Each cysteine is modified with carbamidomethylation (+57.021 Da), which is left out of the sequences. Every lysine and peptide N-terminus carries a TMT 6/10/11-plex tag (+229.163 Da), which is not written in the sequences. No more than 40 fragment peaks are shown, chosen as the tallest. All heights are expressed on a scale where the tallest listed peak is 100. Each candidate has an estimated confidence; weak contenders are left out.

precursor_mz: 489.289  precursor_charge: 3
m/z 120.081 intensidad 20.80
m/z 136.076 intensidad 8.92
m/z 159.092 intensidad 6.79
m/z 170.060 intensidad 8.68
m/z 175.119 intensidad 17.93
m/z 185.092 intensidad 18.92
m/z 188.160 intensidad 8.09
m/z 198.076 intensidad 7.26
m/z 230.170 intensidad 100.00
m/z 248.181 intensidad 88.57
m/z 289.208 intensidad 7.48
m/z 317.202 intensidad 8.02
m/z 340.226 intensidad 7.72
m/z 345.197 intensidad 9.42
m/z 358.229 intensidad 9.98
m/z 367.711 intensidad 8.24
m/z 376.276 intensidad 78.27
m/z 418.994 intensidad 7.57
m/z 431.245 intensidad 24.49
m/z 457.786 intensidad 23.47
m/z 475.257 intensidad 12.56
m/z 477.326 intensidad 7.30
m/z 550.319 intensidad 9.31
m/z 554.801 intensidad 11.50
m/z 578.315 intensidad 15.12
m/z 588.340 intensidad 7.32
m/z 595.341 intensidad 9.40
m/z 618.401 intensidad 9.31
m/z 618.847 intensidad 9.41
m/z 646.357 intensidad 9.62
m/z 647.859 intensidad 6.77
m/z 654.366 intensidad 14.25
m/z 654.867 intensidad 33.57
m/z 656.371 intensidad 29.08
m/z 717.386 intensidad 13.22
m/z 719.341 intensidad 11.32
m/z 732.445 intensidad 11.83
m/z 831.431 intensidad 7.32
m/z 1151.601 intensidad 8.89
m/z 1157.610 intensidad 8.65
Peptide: SNFRNEIK [high, 99%]
PTMs: only the fixed ones; Formula: C59[13C]8H110N16[15N]2O18; Calculated monoisotopic mass: 1464.8455 Da; Bond coverage: 6 of 7; From protein: DNA-binding protein SMUBP-2 (IGHMBP2, P38935); Protein positions: 317-324; Order not fixed by the main ion series: E6-I7
Peak identities:
ion	m/z
Imm-F	120.08
cleaved tag	230.17
a1	289.21
b1	317.20
b4^2+	367.71
y1	376.28
b2	431.25
a3	550.32
b3	578.32
y3	618.40
b4-17	717.39
y4	732.45
b5-17	831.43

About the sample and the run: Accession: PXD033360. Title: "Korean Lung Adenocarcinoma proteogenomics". Sample: Homo sapiens. Recorded for this sample: material: lung tissue; clinical group: never-smoker lung adenocarcinoma without EGFR or ALK alteration; extract: tryptic peptides, high-pH reversed-phase fraction, global proteome; fraction: 1. Proteolysis was carried out with trypsin. Instrument and fragmentation method: Q Exactive, HCD.